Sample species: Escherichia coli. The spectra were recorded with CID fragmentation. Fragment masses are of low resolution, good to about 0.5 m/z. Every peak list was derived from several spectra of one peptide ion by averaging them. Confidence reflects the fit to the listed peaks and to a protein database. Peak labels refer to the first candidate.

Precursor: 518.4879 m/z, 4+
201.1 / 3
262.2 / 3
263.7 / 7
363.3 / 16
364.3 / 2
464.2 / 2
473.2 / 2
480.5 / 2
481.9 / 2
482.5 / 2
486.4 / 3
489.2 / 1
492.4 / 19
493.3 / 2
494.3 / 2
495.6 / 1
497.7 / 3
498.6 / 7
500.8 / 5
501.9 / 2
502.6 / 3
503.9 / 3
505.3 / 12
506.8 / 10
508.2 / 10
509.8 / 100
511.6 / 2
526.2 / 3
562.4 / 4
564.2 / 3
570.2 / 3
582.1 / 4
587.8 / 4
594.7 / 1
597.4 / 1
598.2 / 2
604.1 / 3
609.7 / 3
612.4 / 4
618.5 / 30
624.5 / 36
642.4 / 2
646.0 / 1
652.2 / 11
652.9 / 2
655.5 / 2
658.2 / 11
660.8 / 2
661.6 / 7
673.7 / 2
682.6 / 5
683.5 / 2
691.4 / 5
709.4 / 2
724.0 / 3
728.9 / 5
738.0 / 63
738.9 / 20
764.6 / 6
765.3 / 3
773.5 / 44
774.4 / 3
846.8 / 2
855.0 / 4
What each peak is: 201.1 [b2], 262.2 [y2], 363.3 [y3], 364.3 [y3 M+1], 492.4 [y13+++ or b14+++], 508.2 [y4-H2O], 509.8 [y9++], 618.5 [y17-H2O+++], 624.5 [y17+++], 658.2 [y18+++], 709.4 [b13++], 738.0 [y13++ or b14++], 773.5 [b15++], 855.0 [b16++]
Top hit: VTASHTTAM(+15.99)HSYNGAYTSR [confident]
PTMs: oxidation on M9 | Molecular formula: C86H131N27O31S | Monoisotopic mass: 2069.9225 Da | Matched intensity: 64% | Bonds covered: 7 of 18 | From protein: Cytosine deaminase (codA, P25524) | Location: 243-261 | Residues whose order the peaks leave open: A3-H10, S11-N13, G14-A15, S18-R19